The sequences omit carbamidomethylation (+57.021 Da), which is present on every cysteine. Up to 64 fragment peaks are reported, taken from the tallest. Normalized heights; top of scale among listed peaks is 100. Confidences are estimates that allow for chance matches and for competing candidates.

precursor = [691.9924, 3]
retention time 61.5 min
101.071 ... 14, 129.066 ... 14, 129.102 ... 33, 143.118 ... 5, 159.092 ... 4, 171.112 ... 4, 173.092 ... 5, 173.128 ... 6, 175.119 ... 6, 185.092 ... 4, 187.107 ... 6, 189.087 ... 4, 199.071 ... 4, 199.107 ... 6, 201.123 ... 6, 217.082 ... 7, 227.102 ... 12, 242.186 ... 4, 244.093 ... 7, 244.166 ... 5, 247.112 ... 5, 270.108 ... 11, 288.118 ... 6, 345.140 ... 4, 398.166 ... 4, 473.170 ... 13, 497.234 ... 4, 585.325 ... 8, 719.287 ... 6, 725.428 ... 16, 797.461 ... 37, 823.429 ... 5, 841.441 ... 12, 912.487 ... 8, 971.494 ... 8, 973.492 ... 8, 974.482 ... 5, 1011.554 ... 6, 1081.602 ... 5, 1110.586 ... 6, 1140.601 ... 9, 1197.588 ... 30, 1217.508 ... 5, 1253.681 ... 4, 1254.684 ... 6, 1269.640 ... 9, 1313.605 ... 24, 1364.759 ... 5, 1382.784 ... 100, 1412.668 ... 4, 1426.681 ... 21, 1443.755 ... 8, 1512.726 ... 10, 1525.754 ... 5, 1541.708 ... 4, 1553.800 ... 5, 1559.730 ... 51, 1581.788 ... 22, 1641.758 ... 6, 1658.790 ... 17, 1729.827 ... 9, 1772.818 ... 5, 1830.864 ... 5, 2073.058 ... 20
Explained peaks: 719.287 (y6), 1559.730 (y14), 1658.790 (y15 +V), 1729.827 (y16 +A), 1830.864 (y17 +T), 129.066 (b2 +GA), 244.093 (b3 +D), 345.140 (b4 +T), 1581.788 (b16), 1541.708 (y14-18), 1641.758 (y15-17), 398.166 (b5-18), 497.234 (b6-18), 101.071 (a2), 270.108 (internal ADT-18), 288.118 (internal ADT), 473.170 (internal PEMD)
Rank 1: GADTAVPSDGDKKLPEMDID 0.90
Modifications: none; Precursor error: -0.9 ppm; Share of listed intensity explained: 28%; Organism: Mus musculus; Order taken from the database: G1-A2, P7-L14, P15-E16, M17-D20
Apparently also in the isolation window: KLEVDPNIQAVR (2+, m/z 691.39): 175.119 (y1), 242.186 (b2), 585.325 (b5), 797.461 (y7), 912.487 (y8), 1011.554 (y9), 1140.601 (y10), 1253.681 (y11)

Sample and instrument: The sample derives from Mus musculus. These peptides were analyzed without prior protease digestion. The mass spectrometer was Q Exactive.